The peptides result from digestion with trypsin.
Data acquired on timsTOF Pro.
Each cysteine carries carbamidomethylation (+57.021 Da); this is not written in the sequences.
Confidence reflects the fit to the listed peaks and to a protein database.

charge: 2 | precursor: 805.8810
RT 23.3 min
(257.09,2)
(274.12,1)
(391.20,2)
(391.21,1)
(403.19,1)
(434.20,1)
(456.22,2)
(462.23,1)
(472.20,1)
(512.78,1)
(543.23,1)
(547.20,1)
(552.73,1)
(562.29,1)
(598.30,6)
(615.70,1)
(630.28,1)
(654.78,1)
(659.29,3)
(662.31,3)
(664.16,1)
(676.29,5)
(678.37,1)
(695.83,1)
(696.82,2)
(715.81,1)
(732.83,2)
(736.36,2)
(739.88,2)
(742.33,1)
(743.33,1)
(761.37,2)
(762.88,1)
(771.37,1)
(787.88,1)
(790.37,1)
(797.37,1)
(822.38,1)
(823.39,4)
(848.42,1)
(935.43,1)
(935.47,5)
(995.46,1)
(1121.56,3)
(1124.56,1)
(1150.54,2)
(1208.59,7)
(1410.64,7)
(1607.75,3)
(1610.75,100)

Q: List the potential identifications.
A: {"SISDSWLSHHAGGEK": "confident"}

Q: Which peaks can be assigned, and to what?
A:
598.30,y6
822.38,y8
935.47,y9
1121.56,y10
1208.59,y11
662.31,y12²⁺
1410.64,y13
403.19,b4
676.29,b6
1150.54,b10
732.83,b14²⁺
696.82,y13-H2O²⁺
472.20,b5-H2O
771.37,b7-H2O
995.46,b9-H2O
659.29,b13-H2O²⁺
797.37,precursor-NH3²⁺
1610.75,precursor

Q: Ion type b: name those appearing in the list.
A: b4, b6, b10 and b14.